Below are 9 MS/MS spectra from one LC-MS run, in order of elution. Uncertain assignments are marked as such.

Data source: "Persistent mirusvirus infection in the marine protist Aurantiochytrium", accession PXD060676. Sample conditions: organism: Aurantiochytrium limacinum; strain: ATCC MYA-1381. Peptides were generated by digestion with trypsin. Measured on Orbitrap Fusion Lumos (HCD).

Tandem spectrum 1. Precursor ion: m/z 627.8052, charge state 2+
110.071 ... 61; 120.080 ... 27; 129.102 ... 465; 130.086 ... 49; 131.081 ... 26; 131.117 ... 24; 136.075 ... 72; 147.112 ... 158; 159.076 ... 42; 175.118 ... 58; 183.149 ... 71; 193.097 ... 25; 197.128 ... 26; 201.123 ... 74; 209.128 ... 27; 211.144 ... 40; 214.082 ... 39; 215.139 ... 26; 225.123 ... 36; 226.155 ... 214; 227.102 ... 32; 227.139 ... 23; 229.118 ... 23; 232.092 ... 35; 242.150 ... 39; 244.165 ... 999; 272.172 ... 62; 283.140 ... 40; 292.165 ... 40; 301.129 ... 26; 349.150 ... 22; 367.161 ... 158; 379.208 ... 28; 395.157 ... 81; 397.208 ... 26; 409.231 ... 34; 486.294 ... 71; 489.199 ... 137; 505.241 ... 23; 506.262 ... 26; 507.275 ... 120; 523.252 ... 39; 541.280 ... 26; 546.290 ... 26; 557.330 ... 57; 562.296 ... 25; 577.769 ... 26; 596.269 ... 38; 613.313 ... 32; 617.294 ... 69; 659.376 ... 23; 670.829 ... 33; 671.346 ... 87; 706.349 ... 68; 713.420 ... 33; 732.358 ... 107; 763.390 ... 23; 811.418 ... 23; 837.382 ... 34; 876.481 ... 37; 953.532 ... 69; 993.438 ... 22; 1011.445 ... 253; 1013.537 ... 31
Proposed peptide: none found
Neutral mass: 1253.596 Da

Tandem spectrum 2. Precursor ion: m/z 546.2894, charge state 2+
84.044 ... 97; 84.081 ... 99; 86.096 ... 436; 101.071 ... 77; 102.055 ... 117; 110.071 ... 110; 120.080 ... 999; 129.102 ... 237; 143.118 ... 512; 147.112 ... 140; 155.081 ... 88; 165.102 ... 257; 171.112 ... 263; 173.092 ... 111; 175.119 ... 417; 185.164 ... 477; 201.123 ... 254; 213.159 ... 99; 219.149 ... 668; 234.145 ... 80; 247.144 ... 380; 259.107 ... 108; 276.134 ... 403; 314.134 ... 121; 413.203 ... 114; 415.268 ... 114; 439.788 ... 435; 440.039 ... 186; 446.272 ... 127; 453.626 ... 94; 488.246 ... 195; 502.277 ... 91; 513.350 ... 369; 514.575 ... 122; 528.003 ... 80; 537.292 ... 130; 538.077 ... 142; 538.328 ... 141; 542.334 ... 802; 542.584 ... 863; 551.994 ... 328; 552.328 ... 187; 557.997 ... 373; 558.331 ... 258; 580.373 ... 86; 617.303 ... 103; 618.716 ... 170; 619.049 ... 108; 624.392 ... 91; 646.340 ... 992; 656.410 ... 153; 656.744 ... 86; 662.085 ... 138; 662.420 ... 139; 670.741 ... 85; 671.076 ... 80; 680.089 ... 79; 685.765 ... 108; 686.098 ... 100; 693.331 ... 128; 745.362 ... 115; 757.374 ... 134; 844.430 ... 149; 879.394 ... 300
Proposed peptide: VFVQDFHAK as its M+1 isotope
Conf.: 0.80
Neutral mass: 1090.564 Da (M+1 peak)
Assigned peaks: Q-NH3 immonium = 84.04; K-NH3 immonium = 84.08; Q immonium = 101.07; H immonium = 110.07; F immonium = 120.08; y1-H2O = 129.10; y1 = 147.11; y2-NH3 = 201.12; a2 = 219.15; b2 = 247.14; y4 = 502.28; y5 = 617.30; y6 = 745.36; y7 = 844.43

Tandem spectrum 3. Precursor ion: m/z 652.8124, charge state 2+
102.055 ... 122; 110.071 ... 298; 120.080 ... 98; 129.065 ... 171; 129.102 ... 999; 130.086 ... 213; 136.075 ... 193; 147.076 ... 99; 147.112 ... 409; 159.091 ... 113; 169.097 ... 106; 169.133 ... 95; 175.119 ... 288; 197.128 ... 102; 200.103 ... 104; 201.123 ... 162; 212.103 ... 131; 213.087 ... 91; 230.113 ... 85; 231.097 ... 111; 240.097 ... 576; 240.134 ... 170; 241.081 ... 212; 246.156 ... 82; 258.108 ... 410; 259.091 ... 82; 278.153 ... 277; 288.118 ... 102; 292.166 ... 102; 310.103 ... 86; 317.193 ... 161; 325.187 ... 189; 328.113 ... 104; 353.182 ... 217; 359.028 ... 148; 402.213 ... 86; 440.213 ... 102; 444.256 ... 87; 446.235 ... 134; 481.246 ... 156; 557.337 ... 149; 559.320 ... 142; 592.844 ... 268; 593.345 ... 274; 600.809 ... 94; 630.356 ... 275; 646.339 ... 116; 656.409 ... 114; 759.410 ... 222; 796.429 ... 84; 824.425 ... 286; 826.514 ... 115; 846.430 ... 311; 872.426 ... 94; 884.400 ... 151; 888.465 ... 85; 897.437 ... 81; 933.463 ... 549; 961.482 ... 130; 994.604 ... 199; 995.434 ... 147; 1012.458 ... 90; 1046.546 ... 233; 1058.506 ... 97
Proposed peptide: KYQGAFMAEMK as its M+1 isotope
Conf.: 0.99
Modified residues: none
Share of listed intensity explained: 25%
Neutral mass: 1303.610 Da (M+1 peak)
Assigned peaks: E immonium = 102.06; F immonium = 120.08; y1-H2O = 129.10; y1-NH3 = 130.09; Y immonium = 136.08; y1 = 147.11; y2 = 278.15; b2 = 292.17; b3-H2O = 402.21; b8-H2O++ = 440.21; y8 = 884.40; y9-NH3 = 995.43; y9 = 1012.46

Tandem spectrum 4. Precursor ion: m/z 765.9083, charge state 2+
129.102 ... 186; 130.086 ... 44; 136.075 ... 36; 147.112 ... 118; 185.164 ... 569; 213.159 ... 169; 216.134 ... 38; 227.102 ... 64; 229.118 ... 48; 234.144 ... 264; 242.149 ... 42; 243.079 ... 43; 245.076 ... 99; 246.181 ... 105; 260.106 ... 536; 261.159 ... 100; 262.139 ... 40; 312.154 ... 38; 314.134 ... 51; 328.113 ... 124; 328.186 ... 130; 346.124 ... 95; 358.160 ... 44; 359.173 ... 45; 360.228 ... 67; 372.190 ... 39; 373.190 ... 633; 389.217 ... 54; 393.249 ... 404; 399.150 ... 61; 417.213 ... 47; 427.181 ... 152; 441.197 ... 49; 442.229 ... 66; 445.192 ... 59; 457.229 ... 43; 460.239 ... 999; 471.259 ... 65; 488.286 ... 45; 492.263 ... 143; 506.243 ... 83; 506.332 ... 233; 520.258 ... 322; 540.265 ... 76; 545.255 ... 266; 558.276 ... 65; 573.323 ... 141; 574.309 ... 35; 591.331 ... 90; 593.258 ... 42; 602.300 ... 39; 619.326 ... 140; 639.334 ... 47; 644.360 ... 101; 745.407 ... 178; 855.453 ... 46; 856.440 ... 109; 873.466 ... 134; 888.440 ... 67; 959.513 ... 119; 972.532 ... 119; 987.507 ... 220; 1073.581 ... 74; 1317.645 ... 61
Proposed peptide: VIDETVQTALPESK as its M+1 isotope
Conf.: 0.99
Modified residues: none
Share of listed intensity explained: 50%
Neutral mass: 1529.802 Da (M+1 peak)
Assigned peaks: y1-H2O = 129.10; y1-NH3 = 130.09; y1 = 147.11; a2 = 185.16; b2 = 213.16; y2-H2O = 216.13; int(PE) = 227.10; int(ID) = 229.12; y2 = 234.14; int(DE) = 245.08; int(PES) = 314.13; int(DET-H2O) = 328.11; b3 = 328.19; int(DET) = 346.12; int(IDE) = 358.16; y4-H2O = 442.23; int(DETV) = 445.19; b4 = 457.23; y4 = 460.24; b5-H2O = 540.27; b5 = 558.28; y5 = 573.32; b6-H2O = 639.33; y6 = 644.36; y7 = 745.41; y8-H2O = 855.45; y8-NH3 = 856.44; y8 = 873.47; y9 = 972.53; y10 = 1073.58; y12 = 1317.65

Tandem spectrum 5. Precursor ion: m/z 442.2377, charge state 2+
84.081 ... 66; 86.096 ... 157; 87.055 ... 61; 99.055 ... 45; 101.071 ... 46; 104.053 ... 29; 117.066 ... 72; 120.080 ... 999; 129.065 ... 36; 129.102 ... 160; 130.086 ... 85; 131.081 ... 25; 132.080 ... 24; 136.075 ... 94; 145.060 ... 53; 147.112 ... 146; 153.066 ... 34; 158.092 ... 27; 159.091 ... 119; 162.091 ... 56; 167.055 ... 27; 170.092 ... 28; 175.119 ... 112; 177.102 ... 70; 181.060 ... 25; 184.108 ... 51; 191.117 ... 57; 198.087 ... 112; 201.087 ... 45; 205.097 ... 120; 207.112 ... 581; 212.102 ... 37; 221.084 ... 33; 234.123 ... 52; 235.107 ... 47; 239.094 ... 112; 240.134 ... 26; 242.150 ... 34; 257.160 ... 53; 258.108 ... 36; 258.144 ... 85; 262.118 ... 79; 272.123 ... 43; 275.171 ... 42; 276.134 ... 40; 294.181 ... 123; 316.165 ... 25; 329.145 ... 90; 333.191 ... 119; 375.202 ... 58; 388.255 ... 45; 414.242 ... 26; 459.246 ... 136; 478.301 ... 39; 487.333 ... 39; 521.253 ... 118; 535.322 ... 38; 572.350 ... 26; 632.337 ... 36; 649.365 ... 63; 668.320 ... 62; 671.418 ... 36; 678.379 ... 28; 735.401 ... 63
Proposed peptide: FGAEAIFK as its M+1 isotope
Conf.: 0.80
Neutral mass: 882.461 Da (M+1 peak)
Assigned peaks: K-NH3 immonium = 84.08; L/I immonium = 86.10; F immonium = 120.08; y1-H2O = 129.10; y1-NH3 = 130.09; y1 = 147.11; a2 = 177.10; b2 = 205.10; int(GAE) = 258.11; int(AEA) = 272.12; b3 = 276.13; y2 = 294.18; int(GAEA) = 329.15; y4 = 478.30; y6 = 678.38; y7 = 735.40

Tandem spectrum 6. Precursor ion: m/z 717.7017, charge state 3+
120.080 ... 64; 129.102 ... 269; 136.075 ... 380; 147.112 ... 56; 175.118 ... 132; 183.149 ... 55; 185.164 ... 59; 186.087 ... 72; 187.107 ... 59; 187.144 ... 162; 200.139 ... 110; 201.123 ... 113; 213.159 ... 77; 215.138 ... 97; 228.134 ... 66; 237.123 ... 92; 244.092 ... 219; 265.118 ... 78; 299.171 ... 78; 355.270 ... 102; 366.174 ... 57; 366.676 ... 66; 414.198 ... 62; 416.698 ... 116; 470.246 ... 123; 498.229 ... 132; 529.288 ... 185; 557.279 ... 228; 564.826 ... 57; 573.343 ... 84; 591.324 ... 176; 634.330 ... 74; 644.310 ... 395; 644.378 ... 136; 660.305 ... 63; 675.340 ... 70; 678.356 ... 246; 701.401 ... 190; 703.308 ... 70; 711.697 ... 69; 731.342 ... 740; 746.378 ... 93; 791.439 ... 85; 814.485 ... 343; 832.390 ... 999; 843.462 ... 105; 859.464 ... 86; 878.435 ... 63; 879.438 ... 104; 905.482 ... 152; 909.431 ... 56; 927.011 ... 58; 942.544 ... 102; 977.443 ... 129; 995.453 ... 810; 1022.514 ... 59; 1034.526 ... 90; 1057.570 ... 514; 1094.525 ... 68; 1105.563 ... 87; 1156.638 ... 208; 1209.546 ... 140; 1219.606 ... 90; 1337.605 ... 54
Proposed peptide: unidentified
Neutral mass: 2150.083 Da

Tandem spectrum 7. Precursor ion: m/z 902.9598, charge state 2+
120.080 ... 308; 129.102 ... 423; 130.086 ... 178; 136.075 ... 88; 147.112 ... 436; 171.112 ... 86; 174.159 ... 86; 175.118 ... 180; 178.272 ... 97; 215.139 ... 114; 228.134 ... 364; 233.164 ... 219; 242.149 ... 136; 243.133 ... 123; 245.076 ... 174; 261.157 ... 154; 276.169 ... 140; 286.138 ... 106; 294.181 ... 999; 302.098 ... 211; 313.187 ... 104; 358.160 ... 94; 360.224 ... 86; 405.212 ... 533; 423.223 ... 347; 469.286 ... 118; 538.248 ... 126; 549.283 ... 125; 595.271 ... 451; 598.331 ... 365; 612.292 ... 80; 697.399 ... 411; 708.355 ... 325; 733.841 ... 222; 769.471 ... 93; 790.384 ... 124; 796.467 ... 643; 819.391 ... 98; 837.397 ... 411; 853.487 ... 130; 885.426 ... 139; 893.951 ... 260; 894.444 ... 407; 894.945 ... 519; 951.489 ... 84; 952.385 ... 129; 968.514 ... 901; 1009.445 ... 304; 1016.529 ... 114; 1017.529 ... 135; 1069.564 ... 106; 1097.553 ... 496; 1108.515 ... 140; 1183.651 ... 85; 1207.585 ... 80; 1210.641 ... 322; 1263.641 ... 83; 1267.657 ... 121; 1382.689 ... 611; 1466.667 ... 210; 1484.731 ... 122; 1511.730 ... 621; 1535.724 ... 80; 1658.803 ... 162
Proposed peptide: none found
Neutral mass: 1803.905 Da

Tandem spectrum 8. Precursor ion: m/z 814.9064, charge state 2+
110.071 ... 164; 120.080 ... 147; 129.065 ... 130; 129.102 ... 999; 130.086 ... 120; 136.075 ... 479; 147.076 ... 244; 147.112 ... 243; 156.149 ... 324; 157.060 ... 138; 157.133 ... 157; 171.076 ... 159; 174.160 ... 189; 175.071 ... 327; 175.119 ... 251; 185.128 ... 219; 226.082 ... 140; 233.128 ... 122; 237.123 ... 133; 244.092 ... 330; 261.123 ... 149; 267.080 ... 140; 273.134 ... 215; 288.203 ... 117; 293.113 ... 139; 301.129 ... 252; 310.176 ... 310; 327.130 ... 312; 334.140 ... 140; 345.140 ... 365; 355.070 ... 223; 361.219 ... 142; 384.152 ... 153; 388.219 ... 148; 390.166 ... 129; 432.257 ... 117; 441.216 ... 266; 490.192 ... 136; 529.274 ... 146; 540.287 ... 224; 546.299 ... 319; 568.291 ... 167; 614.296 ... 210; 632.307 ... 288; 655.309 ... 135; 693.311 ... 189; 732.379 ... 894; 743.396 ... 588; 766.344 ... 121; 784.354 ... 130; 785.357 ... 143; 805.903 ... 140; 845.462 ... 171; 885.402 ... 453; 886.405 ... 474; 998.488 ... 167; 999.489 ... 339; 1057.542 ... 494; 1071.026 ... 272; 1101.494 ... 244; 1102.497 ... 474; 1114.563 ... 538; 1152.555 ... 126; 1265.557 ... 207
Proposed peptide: IAGDGTGPDIWNASVR
Conf.: 0.99
Modified residues: none
Precursor mass error: +1.7 ppm
Share of listed intensity explained: 25%
Neutral mass: 1627.798 Da
Assigned peaks: a2 = 157.13; y1 = 175.12; b2 = 185.13; int(AGD) = 244.09; y3 = 361.22; y4 = 432.26; y9++ = 529.27; y5 = 546.30; y6 = 732.38; b9 = 784.35; precursor-H2O++ = 805.90; y7 = 845.46; y9 = 1057.54; y10 = 1114.56

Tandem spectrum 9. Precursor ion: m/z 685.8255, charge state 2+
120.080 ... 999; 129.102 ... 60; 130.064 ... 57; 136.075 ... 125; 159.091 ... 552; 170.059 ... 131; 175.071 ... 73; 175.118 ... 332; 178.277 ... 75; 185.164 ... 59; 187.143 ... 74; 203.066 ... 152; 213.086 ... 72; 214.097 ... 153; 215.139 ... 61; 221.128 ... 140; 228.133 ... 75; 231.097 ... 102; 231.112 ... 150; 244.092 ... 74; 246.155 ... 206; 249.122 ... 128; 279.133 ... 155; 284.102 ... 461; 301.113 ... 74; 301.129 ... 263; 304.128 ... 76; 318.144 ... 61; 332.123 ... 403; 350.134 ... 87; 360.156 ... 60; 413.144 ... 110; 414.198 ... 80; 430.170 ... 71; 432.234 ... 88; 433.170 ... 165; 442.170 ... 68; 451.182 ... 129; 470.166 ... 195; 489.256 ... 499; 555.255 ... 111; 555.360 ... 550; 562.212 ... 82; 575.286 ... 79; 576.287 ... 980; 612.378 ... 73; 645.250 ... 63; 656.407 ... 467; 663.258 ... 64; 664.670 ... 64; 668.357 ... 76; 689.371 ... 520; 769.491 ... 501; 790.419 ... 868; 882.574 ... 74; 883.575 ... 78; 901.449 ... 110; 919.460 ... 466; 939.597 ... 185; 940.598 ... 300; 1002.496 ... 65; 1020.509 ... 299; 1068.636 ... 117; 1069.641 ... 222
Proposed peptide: DSFTETLSGWAR as its M+1 isotope
Conf.: 0.99
Modified residues: none
Share of listed intensity explained: 60%
Neutral mass: 1369.636 Da (M+1 peak)
Assigned peaks: F immonium = 120.08; W immonium = 159.09; a2 = 175.07; y1 = 175.12; int(TL-CO) = 187.14; b2 = 203.07; int(TE-H2O) = 213.09; int(TL) = 215.14; int(FT-CO) = 221.13; int(TE) = 231.10; int(FT-H2O) = 231.11; y2 = 246.16; int(FT) = 249.12; b3-H2O = 332.12; b3 = 350.13; y3 = 432.23; b4-H2O = 433.17; b4 = 451.18; y4 = 489.26; b5-H2O = 562.21; y10-H2O++ = 575.29; y5 = 576.29; b6-H2O = 663.26; y6 = 689.37; y7 = 790.42; y8-H2O = 901.45; y8 = 919.46; y9-H2O = 1002.50; y9 = 1020.51